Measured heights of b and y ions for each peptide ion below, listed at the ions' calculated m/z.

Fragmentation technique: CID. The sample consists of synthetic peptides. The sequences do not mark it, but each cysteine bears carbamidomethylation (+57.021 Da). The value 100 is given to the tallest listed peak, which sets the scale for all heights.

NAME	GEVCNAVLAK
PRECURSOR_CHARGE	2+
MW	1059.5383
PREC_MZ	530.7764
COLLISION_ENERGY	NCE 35
#mz  int  ion
187.071  10  b2
218.150  10  y2
251.173  1  y5++
286.140  10  b3
308.195  1  y6++
331.234  24  y3
388.210  4  y7++
430.302  11  y4
437.744  100  y8++
446.170  6  b4
501.340  5  y5
502.266  3  y9++
560.213  2  b5
615.382  20  y6
631.250  5  b6
730.319  9  b7
775.413  51  y7
843.403  13  b8
874.482  23  y8
914.440  21  b9
1003.524  1  y9
$$$$

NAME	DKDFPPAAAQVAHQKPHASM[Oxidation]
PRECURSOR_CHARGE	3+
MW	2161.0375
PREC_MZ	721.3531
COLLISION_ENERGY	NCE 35
#mz  int  ion
231.094  2  y4++
244.129  3  b2
253.085  1  y2
302.142  1  b5++
324.122  2  y3
359.156  6  b3
386.187  1  b7++
457.224  2  b9++
461.181  2  y4
476.227  3  y8++
506.225  13  b4
511.745  2  y9++
521.254  4  b10++
558.234  8  y5
561.280  1  y10++
570.788  2  b11++
603.277  14  b5
606.306  3  b12++
625.309  6  y11++
660.828  6  y12++
674.836  5  b13++
686.329  19  y6
696.346  3  y13++
700.330  46  b6
771.367  3  b7
780.391  14  y15++
802.913  4  b15++
814.388  5  y7
828.917  100  y16++
842.404  2  b8
851.439  2  b16++
902.452  34  y17++
913.441  5  b9
951.447  8  y8
955.487  4  b18++
959.965  44  y18++
999.003  5  b19++
1022.484  7  y9
1041.500  1  b10
1121.552  1  y10
1140.568  1  b11
1211.605  1  b12
1249.611  1  y11
1320.648  1  y12
1348.664  1  b13
1391.685  1  y13
1462.722  1  y14
1559.775  1  y15
$$$$

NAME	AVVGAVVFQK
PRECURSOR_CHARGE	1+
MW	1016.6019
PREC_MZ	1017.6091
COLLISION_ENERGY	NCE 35
#mz  int  ion
327.203  13  b4
398.240  54  b5
422.240  52  y3
497.308  100  b6
521.308  71  y4
596.377  49  b7
620.377  24  y5
691.414  9  y6
743.445  37  b8
748.435  54  y7
847.504  47  y8
871.504  19  b9
946.572  2  y9
$$$$

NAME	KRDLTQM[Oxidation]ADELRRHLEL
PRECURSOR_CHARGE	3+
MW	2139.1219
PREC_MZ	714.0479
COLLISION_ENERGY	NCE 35
#mz  int  ion
256.147  1  y4++
257.161  1  b4++
261.145  1  y2
285.203  8  b2
334.198  2  y5++
374.229  2  y3
400.230  9  b3
412.248  9  y6++
445.232  1  b7++
468.791  39  y7++
511.287  13  y4
513.314  4  b4
533.312  100  y8++
538.264  5  b9++
590.825  14  y9++
614.362  4  b5
659.327  9  b11++
667.389  14  y5
699.862  20  y11++
737.378  3  b12++
742.421  3  b6
814.415  7  y13++
815.428  8  b13++
823.490  1  y6
870.957  21  y14++
889.456  5  b7
928.470  36  y15++
936.574  4  y7
940.500  11  b15++
960.493  11  b8
1005.021  25  b16++
1006.521  18  y16++
1065.616  2  y8
1075.520  21  b9
1180.643  2  y9
1204.563  8  b10
1251.680  1  y10
$$$$

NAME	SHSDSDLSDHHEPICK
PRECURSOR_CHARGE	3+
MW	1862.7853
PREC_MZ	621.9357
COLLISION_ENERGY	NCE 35
#mz  int  ion
214.082  1  b4++
225.098  20  b2
259.144  1  y4++
307.143  5  y2
312.130  2  b3
315.112  1  b6++
392.195  4  y6++
415.170  1  b8++
420.228  1  y3
427.157  2  b4
460.724  25  y7++
472.683  2  b9++
514.189  4  b5
517.280  16  y4
518.237  7  y8++
541.213  5  b10++
561.753  4  y9++
618.296  2  y10++
629.216  7  b6
646.323  5  y5
674.263  10  b12++
675.809  2  y11++
719.325  10  y12++
742.300  1  b7
776.838  27  y13++
779.332  9  b14++
783.382  5  y6
820.354  100  y14++
829.332  2  b8
859.347  9  b15++
920.441  2  y7
944.359  10  b9
1035.468  1  y8
1081.418  1  b10
1122.500  1  y9
1347.520  1  b12
$$$$

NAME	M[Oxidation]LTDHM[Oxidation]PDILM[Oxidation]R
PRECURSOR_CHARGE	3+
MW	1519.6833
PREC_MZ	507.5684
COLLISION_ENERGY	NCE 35
#mz  int  ion
175.119  2  y1
218.123  1  y3++
261.127  16  b2
322.154  5  y2
332.178  1  y5++
362.174  3  b3
380.705  25  y6++
381.151  25  b6++
429.678  2  b7++
435.238  19  y3
454.222  11  y7++
477.201  3  b4
522.752  7  y8++
543.733  7  b9++
548.323  20  y4
580.265  13  y9++
600.275  3  b10++
614.260  5  b5
630.789  100  y10++
663.349  1  y5
687.331  12  y11++
760.402  19  y6
761.296  11  b6
858.348  1  b7
907.438  1  y7
973.375  1  b8
1086.459  1  b9
$$$$

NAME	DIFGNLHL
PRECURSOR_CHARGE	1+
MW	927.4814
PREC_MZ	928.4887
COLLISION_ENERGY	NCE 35
#mz  int  ion
269.161  6  y2
376.187  1  b3
382.245  4  y3
433.208  1  b4
496.288  3  y4
547.251  5  b5
553.309  11  y5
660.335  22  b6
700.378  28  y6
797.394  100  b7
813.462  25  y7
$$$$

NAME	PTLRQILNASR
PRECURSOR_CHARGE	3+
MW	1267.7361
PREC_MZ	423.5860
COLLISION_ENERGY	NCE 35
#mz  int  ion
167.098  1  y3++
175.119  2  y1
199.108  6  b2
224.119  2  y4++
234.650  3  b4++
262.151  5  y2
280.661  3  y5++
298.679  12  b5++
312.192  1  b3
333.188  14  y3
355.221  30  b6++
401.233  2  y7++
411.763  29  b7++
447.231  63  y4
468.785  11  b8++
479.283  8  y8++
504.303  15  b9++
535.825  50  y9++
547.819  1  b10++
560.315  21  y5
586.349  100  y10++
596.352  10  b5
673.399  2  y6
709.436  17  b6
801.458  1  y7
822.520  3  b7
936.562  1  b8
1007.600  1  b9
$$$$

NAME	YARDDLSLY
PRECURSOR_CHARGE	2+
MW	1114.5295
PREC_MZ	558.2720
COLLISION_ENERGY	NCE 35
#mz  int  ion
182.081  28  y1
235.108  1  b2
295.165  21  y2
311.135  1  b5++
367.677  1  b6++
382.197  6  y3
391.209  3  b3
411.193  4  b7++
467.735  50  b8++
476.740  1  y8++
495.281  1  y4
506.236  1  b4
610.308  1  y5
621.263  4  b5
725.335  1  y6
734.347  21  b6
821.379  46  b7
881.436  3  y7
934.463  100  b8
952.473  1  y8
$$$$